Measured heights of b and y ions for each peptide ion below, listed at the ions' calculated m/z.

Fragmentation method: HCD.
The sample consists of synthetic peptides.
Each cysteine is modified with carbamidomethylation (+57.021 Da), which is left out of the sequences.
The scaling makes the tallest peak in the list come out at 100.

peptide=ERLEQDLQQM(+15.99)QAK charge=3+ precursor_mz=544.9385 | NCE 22
	147.113, 11 = y1+
	218.150, 9 = y2+
	286.151, 3 = b2+
	311.155, 11 = y5++
	328.672, 6 = b5++
	346.208, 7 = y3+
	375.184, 24 = y6++
	386.185, 33 = b6++
	399.235, 3 = b3+
	431.726, 16 = y7++
	442.727, 41 = b7++
	489.240, 5 = y8++
	493.244, 29 = y4+
	506.757, 21 = b8++
	528.278, 11 = b4+
	553.269, 3 = y9++
	570.786, 8 = b9++
	621.302, 86 = y5+
	644.304, 6 = b10++
	656.336, 13 = b5+
	708.333, 5 = b11++
	743.851, 12 = b12++
	749.361, 89 = y6+
	771.363, 100 = b6+
	862.445, 5 = y7+
	884.447, 35 = b7+
	977.472, 5 = y8+
	1012.506, 7 = b8+

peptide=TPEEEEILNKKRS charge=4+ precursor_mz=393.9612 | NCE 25
	106.050, 2 = y1+
	199.108, 10 = b2+
	249.161, 2 = y6+++
	259.674, 1 = y4++
	262.151, 2 = y2+
	286.855, 7 = y7+++
	316.696, 15 = y5++
	328.150, 11 = b3+
	373.238, 100 = y6++
	390.246, 6 = y3+
	429.780, 76 = y7++
	457.193, 21 = b4+
	491.263, 23 = y12+++
	494.301, 32 = y8++
	518.341, 6 = y4+
	558.822, 4 = y9++
	586.235, 14 = b5+
	623.344, 2 = y10++
	632.384, 8 = y5+
	687.865, 2 = y11++
	715.278, 6 = b6+
	745.468, 3 = y6+

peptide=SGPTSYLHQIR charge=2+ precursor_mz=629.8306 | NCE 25
	175.119, 12 = y1+
	242.114, 4 = b3+
	288.203, 9 = y2+
	343.161, 8 = b4+
	416.262, 18 = y3+
	430.193, 5 = b5+
	458.754, 6 = y7++
	553.320, 42 = y4+
	557.804, 100 = y9++
	586.315, 23 = y10++
	593.257, 5 = b6+
	666.405, 32 = y5+
	706.341, 7 = b7+
	829.468, 34 = y6+
	843.400, 12 = b8+
	916.500, 33 = y7+
	971.458, 9 = b9+
	1017.548, 13 = y8+
	1084.542, 10 = b10+
	1114.600, 1 = y9+

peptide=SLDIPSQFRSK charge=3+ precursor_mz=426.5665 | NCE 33
	147.113, 8 = y1+
	201.123, 97 = b2+
	234.145, 1 = y2+
	316.150, 16 = b3+
	376.706, 7 = y6++
	390.246, 4 = y3+
	425.233, 100 = y7++
	481.775, 3 = y8++
	537.314, 15 = y4+
	539.288, 2 = y9++
	665.373, 23 = y5+
	752.405, 73 = y6+
	849.458, 84 = y7+

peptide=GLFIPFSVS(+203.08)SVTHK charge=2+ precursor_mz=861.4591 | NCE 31
	171.113, 6 = b2+
	284.172, 1 = y2+
	318.181, 100 = b3+
	385.219, 4 = y3+
	431.265, 8 = b4+
	484.288, 2 = y4+
	571.320, 3 = y5+
	646.330, 5 = y10++
	675.386, 1 = b6+
	960.500, 4 = y7+
	1047.532, 2 = y8+
	1291.653, 32 = y10+

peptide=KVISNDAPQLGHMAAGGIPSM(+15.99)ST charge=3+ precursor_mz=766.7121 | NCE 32
	120.066, 7 = y1+
	207.098, 18 = y2+
	228.171, 7 = b2+
	341.255, 12 = b3+
	354.133, 15 = y3+
	428.287, 3 = b4+
	441.165, 7 = y4+
	538.218, 100 = y5+
	542.330, 2 = b5+
	630.838, 31 = b12++
	651.302, 2 = y6+
	657.357, 11 = b6+
	696.359, 21 = b13++
	728.394, 15 = b7+
	731.877, 25 = b14++
	767.396, 22 = b15++
	795.906, 10 = b16++
	824.417, 83 = b17++
	880.959, 51 = b18++
	929.486, 1 = b19++
	953.505, 4 = b9+
	973.002, 3 = b20++
	1046.519, 1 = b21++
	1066.589, 3 = b10+
	1123.611, 6 = b11+
	1260.670, 3 = b12+

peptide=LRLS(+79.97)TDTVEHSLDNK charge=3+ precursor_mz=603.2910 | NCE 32
	147.113, 38 = y1+
	261.156, 100 = y2+
	270.192, 9 = b2+
	357.182, 28 = y6++
	376.183, 5 = y3+
	421.704, 9 = y7++
	434.202, 6 = b7++
	471.238, 7 = y8++
	489.267, 14 = y4+
	521.762, 10 = y9++
	550.275, 6 = b4+
	576.299, 43 = y5+
	616.787, 16 = b10++
	629.799, 5 = y11++
	660.303, 16 = b11++
	713.358, 40 = y6+
	766.349, 23 = b6+
	774.359, 68 = b13++
	831.380, 12 = b14++
	842.400, 32 = y7+
	867.397, 11 = b7+
	1095.508, 23 = b9+

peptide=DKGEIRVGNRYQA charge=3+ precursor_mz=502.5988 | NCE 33
	244.129, 2 = b2+
	482.260, 2 = y8++
	538.802, 23 = y9++
	603.323, 6 = y10++
	631.834, 100 = y11++
	695.881, 2 = y12++
	708.342, 3 = y6+
	807.411, 3 = y7+

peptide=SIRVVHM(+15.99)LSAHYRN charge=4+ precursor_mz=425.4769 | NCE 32
	133.061, 10 = y1+
	179.116, 3 = b3++
	201.123, 5 = b2+
	228.650, 4 = b4++
	289.162, 13 = y2+
	295.146, 38 = y4++
	330.664, 11 = y5++
	346.714, 62 = b6++
	357.224, 34 = b3+
	374.180, 25 = y6++
	382.182, 4 = y9+++
	420.231, 33 = b7++
	430.722, 17 = y7++
	452.225, 100 = y3+
	456.293, 43 = b4+
	476.773, 8 = b8++
	500.261, 4 = y12+++
	504.240, 8 = y8++
	520.289, 9 = b9++
	555.361, 82 = b5+
	555.808, 3 = b10++
	572.769, 6 = y9++
	589.284, 27 = y4+
	660.321, 12 = y5+
	692.420, 15 = b6+
	747.353, 37 = y6+
	860.437, 11 = y7+

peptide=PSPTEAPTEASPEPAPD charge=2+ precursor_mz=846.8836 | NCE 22
	231.098, 100 = y2+
	399.187, 42 = y4+
	512.235, 8 = b5+
	583.272, 27 = b6+
	625.283, 23 = y6+
	712.315, 33 = y7+
	783.352, 9 = y8+
	910.415, 10 = b9+
	981.452, 26 = b10+
	1068.484, 26 = b11+
	1110.495, 31 = y11+
	1181.532, 7 = y12+
	1294.580, 33 = b13+
	1462.670, 30 = b15+

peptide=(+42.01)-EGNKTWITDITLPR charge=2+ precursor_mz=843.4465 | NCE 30
	175.119, 4 = y1+
	229.082, 4 = b2+
	272.172, 41 = y2+
	343.125, 12 = b3+
	385.256, 13 = y3+
	471.220, 14 = b4+
	486.303, 22 = y4+
	572.267, 40 = b5+
	599.388, 52 = y5+
	672.388, 25 = y11++
	714.414, 18 = y6+
	729.409, 6 = y12++
	757.920, 37 = y13++
	758.347, 10 = b6+
	815.462, 78 = y7+
	871.431, 8 = b7+
	928.546, 70 = y8+
	972.479, 2 = b8+
	1087.505, 13 = b9+
	1114.625, 93 = y9+
	1200.589, 2 = b10+
	1215.673, 100 = y10+
	1301.637, 4 = b11+
	1343.768, 6 = y11+
	1414.721, 4 = b12+

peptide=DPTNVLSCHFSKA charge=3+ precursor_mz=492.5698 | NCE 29
	213.087, 33 = b2+
	218.150, 11 = y2+
	295.158, 7 = y5++
	305.182, 12 = y3+
	314.135, 20 = b3+
	375.174, 11 = y6++
	418.690, 80 = y7++
	428.178, 11 = b4+
	452.250, 19 = y4+
	475.232, 100 = y8++
	524.766, 41 = y9++
	527.246, 14 = b5+
	581.787, 48 = y10++
	589.309, 16 = y5+
	632.311, 57 = y11++
	640.330, 3 = b6+
	680.838, 3 = y12++
	749.340, 12 = y6+
	836.372, 38 = y7+
	949.456, 28 = y8+
	1048.524, 4 = y9+

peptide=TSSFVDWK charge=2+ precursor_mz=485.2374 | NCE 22
	147.113, 3 = y1+
	189.087, 52 = b2+
	276.119, 3 = b3+
	333.192, 30 = y2+
	391.198, 5 = y6++
	423.187, 2 = b4+
	434.714, 3 = y7++
	448.219, 10 = y3+
	522.256, 2 = b5+
	547.287, 19 = y4+
	637.283, 5 = b6+
	694.356, 21 = y5+
	781.388, 100 = y6+
	868.420, 18 = y7+

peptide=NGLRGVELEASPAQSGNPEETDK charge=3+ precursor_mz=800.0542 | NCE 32
	147.113, 8 = y1+
	262.140, 9 = y2+
	363.187, 12 = y3+
	420.240, 6 = b8++
	484.762, 25 = b9++
	492.230, 10 = y4+
	520.280, 10 = b10++
	597.347, 7 = b6+
	636.789, 61 = y12++
	680.305, 8 = y13++
	718.325, 67 = y6+
	726.389, 29 = b7+
	832.368, 9 = y7+
	839.473, 26 = b8+
	889.390, 27 = y8+
	968.516, 36 = b9+
	976.422, 61 = y9+
	1039.553, 28 = b10+
	1104.480, 20 = y10+
	1126.585, 100 = b11+
	1175.517, 18 = y11+
	1272.570, 47 = y12+
	1294.675, 10 = b13+
	1359.602, 5 = y13+